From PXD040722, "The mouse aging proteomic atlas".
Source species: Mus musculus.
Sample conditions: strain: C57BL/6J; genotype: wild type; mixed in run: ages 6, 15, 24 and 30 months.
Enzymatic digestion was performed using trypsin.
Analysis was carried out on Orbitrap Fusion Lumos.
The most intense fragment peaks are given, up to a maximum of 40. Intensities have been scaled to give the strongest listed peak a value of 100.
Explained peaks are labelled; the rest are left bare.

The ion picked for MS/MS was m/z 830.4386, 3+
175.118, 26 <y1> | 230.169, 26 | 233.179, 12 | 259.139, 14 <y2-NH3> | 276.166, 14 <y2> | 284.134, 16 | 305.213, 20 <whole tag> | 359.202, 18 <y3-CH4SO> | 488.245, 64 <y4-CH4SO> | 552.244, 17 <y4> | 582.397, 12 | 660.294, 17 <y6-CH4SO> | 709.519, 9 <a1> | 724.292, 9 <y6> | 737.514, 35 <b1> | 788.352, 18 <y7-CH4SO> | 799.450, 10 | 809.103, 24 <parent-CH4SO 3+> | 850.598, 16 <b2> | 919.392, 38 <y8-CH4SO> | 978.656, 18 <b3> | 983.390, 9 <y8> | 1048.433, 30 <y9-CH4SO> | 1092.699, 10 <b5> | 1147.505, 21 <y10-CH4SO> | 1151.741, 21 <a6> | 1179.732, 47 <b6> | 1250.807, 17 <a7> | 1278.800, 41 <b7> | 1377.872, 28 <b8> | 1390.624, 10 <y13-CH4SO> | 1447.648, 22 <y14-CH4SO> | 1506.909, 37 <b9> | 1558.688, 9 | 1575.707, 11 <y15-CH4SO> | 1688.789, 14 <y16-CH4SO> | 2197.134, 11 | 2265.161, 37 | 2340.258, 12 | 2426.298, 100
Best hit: (tmtpro)-K(tmtpro)IQGGSVVEMQGDEM(ox)TR (99%)
Mods: a TMTpro tag on the N-terminus, a TMTpro tag on K1 and oxidation on M15
Molecular formula: C91[13C]14H179N25[15N]4O35S2
Calculated mass: 2488.2911 Da
Error: +1.2 ppm
Matched intensity: 73%
Bonds covered: 12 of 16
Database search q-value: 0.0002
From protein: Isocitrate dehydrogenase [NADP] cytoplasmic (Idh1, O88844)
Protein positions: 4-20
Taxon: Mus musculus
Observed mass: 2488.294 Da